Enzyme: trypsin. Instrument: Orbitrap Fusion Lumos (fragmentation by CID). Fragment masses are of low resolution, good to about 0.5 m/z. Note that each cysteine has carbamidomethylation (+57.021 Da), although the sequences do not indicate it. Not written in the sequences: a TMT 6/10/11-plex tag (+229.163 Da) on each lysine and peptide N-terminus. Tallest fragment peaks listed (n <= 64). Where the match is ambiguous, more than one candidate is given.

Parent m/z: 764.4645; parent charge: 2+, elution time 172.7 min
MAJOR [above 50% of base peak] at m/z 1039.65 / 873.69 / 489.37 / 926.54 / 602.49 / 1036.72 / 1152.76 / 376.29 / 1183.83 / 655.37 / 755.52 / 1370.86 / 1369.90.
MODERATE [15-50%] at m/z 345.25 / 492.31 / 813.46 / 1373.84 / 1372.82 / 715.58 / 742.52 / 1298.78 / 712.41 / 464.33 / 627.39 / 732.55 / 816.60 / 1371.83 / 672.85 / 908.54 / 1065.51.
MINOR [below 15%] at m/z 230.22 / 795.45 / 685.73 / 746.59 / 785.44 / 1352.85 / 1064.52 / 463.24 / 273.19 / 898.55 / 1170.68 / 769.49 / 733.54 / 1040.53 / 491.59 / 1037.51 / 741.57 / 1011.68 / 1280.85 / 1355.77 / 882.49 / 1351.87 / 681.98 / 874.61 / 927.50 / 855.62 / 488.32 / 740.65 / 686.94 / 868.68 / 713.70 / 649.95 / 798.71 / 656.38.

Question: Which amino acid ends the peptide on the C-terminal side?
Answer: Lysine [K].

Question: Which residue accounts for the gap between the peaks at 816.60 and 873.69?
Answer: Subtraction gives 57.09, which matches the residue mass of glycine (G) (57.02).

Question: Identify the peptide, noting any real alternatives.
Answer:
1. DFYGTLILK | confident, 99%

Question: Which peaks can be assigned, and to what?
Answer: 345.25 [b1], 376.29 [y1], 464.33 [a2], 489.37 [y2], 492.31 [b2], 602.49 [y3], 627.39 [a3], 655.37 [b3], 656.38 [b3 M+1], 712.41 [b4], 715.58 [y4], 755.52 [prec-H2O²⁺], 785.44 [a5], 795.45 [b5-H2O], 798.71 [y5-H2O], 813.46 [b5], 816.60 [y5], 855.62 [y6-H2O], 873.69 [y6], 874.61 [y6 M+1], 898.55 [a6], 908.54 [b6-H2O], 926.54 [b6], 927.50 [b6 M+1], 1011.68 [a7], 1036.72 [y7], 1039.65 [b7], 1040.53 [b7 M+1], 1152.76 [b8], 1183.83 [y8]

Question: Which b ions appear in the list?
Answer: b1, b2, b3, b4, b5, b6, b7 and b8.

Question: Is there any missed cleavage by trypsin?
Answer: The peptide contains none.

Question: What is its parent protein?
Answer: Protein THEMIS (THEMIS, Q8N1K5), residues 218 to 226.